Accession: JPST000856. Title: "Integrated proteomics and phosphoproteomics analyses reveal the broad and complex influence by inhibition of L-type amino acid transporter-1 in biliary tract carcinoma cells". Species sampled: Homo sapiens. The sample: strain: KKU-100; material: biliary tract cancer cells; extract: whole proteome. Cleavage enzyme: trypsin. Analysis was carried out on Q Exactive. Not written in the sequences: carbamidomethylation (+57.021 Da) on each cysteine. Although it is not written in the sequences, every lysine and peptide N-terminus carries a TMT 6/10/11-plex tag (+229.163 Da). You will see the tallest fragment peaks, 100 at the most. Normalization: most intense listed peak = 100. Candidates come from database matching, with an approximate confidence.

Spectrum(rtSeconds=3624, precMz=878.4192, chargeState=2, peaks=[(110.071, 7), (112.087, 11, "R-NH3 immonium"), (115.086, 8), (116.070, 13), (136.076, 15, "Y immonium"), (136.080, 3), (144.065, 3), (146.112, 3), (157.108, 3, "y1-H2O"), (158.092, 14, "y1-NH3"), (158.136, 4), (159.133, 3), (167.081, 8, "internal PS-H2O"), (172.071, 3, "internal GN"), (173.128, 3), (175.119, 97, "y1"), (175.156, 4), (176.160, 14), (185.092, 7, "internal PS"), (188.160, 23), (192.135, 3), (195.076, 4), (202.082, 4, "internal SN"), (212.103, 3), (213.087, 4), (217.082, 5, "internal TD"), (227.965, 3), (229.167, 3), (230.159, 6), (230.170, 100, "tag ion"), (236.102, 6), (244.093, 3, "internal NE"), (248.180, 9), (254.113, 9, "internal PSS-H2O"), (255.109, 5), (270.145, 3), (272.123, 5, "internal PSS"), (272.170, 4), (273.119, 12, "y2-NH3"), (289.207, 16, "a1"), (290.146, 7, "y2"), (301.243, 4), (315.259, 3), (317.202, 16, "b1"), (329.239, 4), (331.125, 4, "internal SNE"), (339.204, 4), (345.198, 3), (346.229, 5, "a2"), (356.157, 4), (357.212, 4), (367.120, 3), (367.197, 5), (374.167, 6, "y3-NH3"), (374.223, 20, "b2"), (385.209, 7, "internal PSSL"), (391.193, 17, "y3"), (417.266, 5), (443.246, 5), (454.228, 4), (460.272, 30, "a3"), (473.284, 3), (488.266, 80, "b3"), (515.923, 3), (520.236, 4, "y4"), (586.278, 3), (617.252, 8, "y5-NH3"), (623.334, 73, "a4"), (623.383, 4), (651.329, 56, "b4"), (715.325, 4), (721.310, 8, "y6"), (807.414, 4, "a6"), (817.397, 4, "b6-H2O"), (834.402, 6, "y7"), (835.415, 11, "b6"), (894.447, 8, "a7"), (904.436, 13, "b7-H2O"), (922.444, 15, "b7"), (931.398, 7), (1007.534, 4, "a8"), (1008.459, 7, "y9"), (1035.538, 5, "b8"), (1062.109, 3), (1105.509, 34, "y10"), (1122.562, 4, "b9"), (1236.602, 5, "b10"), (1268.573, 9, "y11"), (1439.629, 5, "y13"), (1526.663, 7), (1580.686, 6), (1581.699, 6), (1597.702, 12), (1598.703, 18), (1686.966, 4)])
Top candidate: SGNYPSSLSNETDR
Conf.: 99%
Other possibilities: nothing close
PTMs: only the fixed ones
Chemical formula: C69[13C]4H115N20[15N]O29
Mass error: -2.0 ppm
Share of listed intensity explained: 75%
Bonds covered: 13 of 13
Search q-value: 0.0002
Protein: LanC-like protein 2 (LANCL2, Q9NS86)
Position in protein: 303-316
Stretches of unproven order: none